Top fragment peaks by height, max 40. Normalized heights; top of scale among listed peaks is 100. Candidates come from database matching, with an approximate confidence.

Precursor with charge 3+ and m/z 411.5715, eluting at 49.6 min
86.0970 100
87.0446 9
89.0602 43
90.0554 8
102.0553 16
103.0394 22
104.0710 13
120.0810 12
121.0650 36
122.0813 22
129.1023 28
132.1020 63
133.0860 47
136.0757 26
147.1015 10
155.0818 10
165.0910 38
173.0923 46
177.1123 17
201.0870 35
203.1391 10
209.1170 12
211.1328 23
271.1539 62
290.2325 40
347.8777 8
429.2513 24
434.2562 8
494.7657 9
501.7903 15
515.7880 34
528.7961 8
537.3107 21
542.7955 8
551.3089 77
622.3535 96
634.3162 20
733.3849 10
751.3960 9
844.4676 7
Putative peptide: KEKRPDLYAL [90%]
Formula: C56H93N15O16 | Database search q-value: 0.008 | Protein match: THO complex subunit 2 (THOC2, Q8NI27) | Residues: 1156-1165 | Species: Homo sapiens | Measured neutral mass: 1231.693 Da
Peak annotations: 132.1020: y1; 203.1391: y2; 434.2562: b7²⁺; 515.7880: b8²⁺; 551.3089: b9²⁺; 121.0650: b2-NH3²⁺; 542.7955: b9-NH3²⁺; 86.0970: imm(L/I); 102.0553: imm(E); 136.0757: imm(Y)

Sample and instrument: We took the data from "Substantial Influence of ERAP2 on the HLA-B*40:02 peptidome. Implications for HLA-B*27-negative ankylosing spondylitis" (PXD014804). The origin of the sample is Homo sapiens. Experimental condition: strain: HMy2.C1R transfected with HLA-B*40:02; material: B lymphoblastoid cells; extract: HLA class I-bound peptides (W6/32 immunoaffinity, acid elution). The peptides under study were measured in the absence of a protease digestion step. Instrument: Q Exactive (fragmentation by HCD).